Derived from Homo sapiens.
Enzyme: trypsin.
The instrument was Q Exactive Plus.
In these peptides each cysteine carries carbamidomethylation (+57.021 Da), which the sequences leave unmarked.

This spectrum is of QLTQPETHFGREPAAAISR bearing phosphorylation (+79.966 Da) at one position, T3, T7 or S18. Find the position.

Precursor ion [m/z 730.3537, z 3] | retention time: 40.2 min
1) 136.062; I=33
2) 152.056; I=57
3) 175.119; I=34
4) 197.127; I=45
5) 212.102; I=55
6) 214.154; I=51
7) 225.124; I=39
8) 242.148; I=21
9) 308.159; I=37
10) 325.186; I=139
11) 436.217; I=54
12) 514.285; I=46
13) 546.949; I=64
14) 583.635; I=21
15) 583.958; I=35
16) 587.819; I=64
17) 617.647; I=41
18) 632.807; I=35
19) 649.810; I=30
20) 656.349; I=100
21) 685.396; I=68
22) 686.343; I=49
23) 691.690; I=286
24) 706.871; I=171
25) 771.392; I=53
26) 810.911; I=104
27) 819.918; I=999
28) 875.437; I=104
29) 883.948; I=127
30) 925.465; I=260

Placement on T3 fits y13++ at 706.871, y15++ at 819.918 and y16++ at 883.948; placement on T7 does not. ion(s): y13++ at 706.871, y15++ at 819.918 and y16++ at 883.948 | fits: T3 | does not fit: S18. Localized to T3: QLT(+79.97)QPETHFGREPAAAISR.

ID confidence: very high, 99%
Fragment assignments: 175.119 = y1; 214.154 = a2; 225.124 = b2-NH3; 242.148 = b2; 325.186 = b3-H3PO4; 514.285 = y10++; 587.819 = y11++; 656.349 = y12++; 685.396 = y7; 706.871 = y13++; 771.392 = y14++; 810.911 = y15-H2O++; 819.918 = y15++; 875.437 = y16-NH3++; 883.948 = y16++; 925.465 = y17-H3PO4++